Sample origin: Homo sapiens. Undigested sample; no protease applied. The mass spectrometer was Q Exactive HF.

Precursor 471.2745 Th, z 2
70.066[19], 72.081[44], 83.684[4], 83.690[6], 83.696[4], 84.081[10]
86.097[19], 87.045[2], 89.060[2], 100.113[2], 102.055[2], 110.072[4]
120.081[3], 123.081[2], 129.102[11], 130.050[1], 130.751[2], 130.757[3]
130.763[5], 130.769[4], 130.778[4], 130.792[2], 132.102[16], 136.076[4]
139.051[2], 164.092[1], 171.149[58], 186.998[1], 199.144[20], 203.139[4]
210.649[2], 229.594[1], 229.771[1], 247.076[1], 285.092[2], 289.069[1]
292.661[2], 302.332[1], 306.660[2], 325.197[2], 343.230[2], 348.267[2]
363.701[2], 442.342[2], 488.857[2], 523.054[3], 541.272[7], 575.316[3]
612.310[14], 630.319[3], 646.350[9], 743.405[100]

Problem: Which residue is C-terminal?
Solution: L/I (leucine or isoleucine).

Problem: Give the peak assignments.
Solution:
743.405	y7
171.149	a2
72.081	imm V
199.144	b2
70.066	imm P
86.097	imm L/I
132.102	y1
612.310	PARSEA internal
646.350	y6
541.272	PARSE internal
203.139	y2
575.316	y5
325.197	PAR internal
102.055	imm E

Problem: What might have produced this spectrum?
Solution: VVPARSEAL
Reliability: near certain, 99%

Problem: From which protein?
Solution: Death-inducer obliterator 1 (DIDO1, Q9BTC0), residues 484 to 492.

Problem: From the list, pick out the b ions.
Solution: b2.

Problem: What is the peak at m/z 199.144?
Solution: That peak, m/z 199.144, is b2: the first 2 residues (VV), charge 1+.

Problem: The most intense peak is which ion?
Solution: m/z 743.405: y7, the last 7 residues (PARSEAL), charge 1+.